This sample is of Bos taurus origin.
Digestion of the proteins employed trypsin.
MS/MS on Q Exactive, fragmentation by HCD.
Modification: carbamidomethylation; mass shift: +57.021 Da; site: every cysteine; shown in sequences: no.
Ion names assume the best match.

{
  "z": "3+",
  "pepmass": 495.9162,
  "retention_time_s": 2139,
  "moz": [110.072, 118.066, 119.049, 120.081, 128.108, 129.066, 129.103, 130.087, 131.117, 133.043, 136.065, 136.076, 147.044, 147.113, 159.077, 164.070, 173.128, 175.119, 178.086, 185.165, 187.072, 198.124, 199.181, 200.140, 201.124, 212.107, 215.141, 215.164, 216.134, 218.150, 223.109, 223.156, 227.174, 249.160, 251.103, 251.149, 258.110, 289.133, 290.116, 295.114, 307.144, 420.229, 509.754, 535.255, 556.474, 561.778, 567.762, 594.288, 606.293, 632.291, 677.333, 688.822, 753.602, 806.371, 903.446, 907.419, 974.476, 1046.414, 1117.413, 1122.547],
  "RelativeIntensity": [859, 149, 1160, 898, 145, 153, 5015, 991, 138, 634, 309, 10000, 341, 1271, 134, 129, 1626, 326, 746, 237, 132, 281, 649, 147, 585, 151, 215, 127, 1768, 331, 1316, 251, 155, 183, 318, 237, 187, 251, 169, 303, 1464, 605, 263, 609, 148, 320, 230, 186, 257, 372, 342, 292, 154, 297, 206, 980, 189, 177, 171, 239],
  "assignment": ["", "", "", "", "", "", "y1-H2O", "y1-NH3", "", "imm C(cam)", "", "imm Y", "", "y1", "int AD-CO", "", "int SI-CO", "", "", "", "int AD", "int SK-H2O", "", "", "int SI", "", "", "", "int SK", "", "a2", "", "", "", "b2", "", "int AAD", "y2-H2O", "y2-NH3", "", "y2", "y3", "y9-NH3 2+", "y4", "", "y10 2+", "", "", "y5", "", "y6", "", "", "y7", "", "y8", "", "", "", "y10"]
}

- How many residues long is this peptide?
  Its length is 13 residues.

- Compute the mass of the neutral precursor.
  Using (m/z − 1.00728) × 3, the mass is 1484.727 Da.

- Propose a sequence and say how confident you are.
  #1 YSISKTEAADLCK [99%]